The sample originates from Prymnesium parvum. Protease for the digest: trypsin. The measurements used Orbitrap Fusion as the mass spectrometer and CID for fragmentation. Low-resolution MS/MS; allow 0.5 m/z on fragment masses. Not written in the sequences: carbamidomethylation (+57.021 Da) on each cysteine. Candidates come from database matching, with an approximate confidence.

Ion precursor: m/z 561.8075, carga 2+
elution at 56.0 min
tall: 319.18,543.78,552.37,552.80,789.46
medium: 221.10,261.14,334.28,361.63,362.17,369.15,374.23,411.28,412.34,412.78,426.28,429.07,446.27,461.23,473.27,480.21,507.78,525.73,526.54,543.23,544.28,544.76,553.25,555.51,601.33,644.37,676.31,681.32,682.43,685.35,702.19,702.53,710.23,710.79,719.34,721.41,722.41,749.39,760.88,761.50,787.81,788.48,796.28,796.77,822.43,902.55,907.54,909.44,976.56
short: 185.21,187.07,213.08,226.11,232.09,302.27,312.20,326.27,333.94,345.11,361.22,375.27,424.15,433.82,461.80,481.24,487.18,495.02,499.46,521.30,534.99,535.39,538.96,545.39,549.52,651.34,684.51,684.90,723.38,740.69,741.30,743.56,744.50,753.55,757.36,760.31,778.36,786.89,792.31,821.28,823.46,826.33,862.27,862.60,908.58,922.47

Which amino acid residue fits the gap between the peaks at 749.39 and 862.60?
With a residue mass of 113.08, leucine or isoleucine (L/I) matches the gap of 113.21.

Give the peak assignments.
  261.14 y2 +NK
  374.23 y3 +I
  473.27 y4 +V
  601.33 y5 +Q
  702.53 y6 +T
  789.46 y7 +S
  902.55 y8 +L
  221.10 b2 +YG
  334.28 b3 +L
  749.39 b7
  862.60 b8 +I
  976.56 b9 +N
  685.35 y6-17
  721.41 a7
  552.80 precursor-18^2+
  375.27 y3 13C

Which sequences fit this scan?
YGLSTQVINK
Est. probability: 0.99